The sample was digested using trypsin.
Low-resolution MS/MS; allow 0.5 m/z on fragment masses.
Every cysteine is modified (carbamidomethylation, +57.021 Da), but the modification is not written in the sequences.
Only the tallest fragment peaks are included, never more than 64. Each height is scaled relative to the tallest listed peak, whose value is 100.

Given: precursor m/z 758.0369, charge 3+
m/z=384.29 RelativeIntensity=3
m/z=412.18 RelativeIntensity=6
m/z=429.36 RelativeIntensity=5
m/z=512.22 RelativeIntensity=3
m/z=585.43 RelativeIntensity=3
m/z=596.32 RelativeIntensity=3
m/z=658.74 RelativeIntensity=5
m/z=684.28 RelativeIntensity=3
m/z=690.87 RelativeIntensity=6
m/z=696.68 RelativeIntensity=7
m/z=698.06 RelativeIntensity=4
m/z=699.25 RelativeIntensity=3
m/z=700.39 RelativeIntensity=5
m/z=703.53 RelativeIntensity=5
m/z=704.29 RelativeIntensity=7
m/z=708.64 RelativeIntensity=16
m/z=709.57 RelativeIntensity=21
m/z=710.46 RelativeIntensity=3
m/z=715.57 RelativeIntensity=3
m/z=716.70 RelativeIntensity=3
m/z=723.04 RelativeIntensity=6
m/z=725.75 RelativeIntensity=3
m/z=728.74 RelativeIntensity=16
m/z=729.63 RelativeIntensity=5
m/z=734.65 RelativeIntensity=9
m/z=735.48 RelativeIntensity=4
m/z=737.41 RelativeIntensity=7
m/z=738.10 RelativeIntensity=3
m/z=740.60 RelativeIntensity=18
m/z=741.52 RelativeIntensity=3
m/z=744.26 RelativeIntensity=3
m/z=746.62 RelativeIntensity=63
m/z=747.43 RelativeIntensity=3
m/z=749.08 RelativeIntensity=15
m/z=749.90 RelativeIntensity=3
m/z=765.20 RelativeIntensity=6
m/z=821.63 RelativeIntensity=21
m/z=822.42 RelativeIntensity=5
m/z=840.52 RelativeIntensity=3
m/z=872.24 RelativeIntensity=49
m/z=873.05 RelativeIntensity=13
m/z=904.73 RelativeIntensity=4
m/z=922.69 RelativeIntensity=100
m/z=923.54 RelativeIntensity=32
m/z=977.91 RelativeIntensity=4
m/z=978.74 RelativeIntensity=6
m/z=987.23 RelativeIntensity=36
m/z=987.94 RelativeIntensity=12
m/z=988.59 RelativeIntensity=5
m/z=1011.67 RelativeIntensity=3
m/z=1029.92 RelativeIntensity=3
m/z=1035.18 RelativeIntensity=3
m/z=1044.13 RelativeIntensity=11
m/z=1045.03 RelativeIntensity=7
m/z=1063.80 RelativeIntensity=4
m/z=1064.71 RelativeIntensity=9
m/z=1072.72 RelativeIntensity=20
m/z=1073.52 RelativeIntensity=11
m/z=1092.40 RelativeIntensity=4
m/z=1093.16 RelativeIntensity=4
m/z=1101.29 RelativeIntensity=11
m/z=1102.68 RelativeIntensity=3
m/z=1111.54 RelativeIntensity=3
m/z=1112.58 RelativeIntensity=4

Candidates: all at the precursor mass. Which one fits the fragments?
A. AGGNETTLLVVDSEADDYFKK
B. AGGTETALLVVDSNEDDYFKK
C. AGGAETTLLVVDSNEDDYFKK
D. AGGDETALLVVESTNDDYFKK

A, namely AGGNETTLLVVDSEADDYFKK.

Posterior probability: 99%
What each peak is: {"y4": 585.43, "y5 +D": 700.39, "y12++": 708.64, "y14++ +LL": 821.63, "y15++ +T": 872.24, "y16++ +T": 922.69, "y17++ +E": 987.23, "y18++ +N": 1044.13, "y19++ +G": 1072.72, "y20++ +G": 1101.29, "y20+++": 734.65, "b8": 744.26, "b5-NH3": 412.18, "b6-H2O": 512.22}